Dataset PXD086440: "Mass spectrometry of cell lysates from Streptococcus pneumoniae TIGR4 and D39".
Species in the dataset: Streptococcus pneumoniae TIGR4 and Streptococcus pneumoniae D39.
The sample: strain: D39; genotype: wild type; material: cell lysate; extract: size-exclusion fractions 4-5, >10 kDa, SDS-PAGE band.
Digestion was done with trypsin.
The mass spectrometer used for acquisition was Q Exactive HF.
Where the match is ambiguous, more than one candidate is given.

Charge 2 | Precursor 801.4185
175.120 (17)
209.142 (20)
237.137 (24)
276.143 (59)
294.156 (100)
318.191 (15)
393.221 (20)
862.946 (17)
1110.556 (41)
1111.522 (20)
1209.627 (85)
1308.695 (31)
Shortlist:
  GVHVVTVNEYLSER, highly likely
Elemental formula: C70H112N20O23
Theoretical neutral mass: 1600.8209 Da
Precursor mass error: +1.0 ppm
Matched intensity: 88%
Bonds covered: 4 of 13
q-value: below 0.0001
Organism: Streptococcus pneumoniae
Measured neutral mass: 1600.822 Da
Fragment assignments: 294.156 [b3] | 1209.627 [y10] | 276.143 [b3-H2O] | 1110.556 [y9] | 1308.695 [y11] | 237.137 [int. VH] | 393.221 [b4] | 209.142 [int. VH-CO] | 175.120 [y1]